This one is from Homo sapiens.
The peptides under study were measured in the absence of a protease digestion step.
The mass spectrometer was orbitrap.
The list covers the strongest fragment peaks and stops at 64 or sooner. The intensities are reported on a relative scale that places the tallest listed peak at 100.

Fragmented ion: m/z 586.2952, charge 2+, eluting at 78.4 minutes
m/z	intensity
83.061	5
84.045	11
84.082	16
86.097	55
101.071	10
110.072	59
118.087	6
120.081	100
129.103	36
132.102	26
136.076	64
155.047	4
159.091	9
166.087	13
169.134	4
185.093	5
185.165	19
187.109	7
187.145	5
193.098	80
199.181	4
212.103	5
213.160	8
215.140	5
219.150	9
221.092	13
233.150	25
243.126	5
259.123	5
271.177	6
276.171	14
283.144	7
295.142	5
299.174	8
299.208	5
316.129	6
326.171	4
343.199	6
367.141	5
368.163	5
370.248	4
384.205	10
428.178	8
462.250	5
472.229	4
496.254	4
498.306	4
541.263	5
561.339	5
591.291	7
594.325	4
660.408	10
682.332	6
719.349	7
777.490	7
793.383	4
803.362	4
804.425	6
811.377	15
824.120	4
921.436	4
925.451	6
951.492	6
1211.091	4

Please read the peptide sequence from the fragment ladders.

Precursor m/z 586.2952, charge 2+, neutral mass 1170.576 Da.

Stepping through the y ions from the C-terminus, beginning from water plus a proton (19.018):
y1 132.102: +113.084 = L/I
y2 233.150: +101.048 = T
y ion 804.425: +571.275 = residues not identified by this step
y ion 951.492: +147.067 = F
MH+ minus the last y ion: 220.09 = possibly G + Y

b ions, from the N-terminus, starting at a proton (1.007):
b2 221.092: +220.085 = possibly G + Y
b3 368.163: +147.071 = F
b4 496.254: +128.091 = K
b5 682.332: +186.078 = W
b6 811.377: +129.045 = E
Gap from the last b ion to MH+ - H2O: 342.20 = possibly R + W

Across the two ladders, b 811.377 to the complement of y 233.150: 128.06 = Q

Result: {220.085}FKWEQTL, incomplete where a mass is shown. Mass does not tell L from I, so L stands for either.

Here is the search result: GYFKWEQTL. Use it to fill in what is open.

GY accounts for the 220.085 gap (calc. 220.085).
The whole peptide comes to 1170.571 Da, against 1170.576 measured.

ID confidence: secure
Interpreted peaks: 120.081 is imm. F; 193.098 is a2; 136.076 is imm. Y; 86.097 is imm. L/I; 132.102 is y1; 233.150 is y2; 84.082 is imm. K-NH3; 811.377 is b6; 276.171 is int. FK; 221.092 is b2; 84.045 is imm. E-H2O; 101.071 is imm. Q; 159.091 is imm. W; 591.291 is int. FKWE; 804.425 is y6; 951.492 is y7; 343.199 is y3-H2O; 316.129 is int. WE; 682.332 is b5; 368.163 is b3; 215.140 is y2-H2O; 462.250 is int. FKW; 496.254 is b4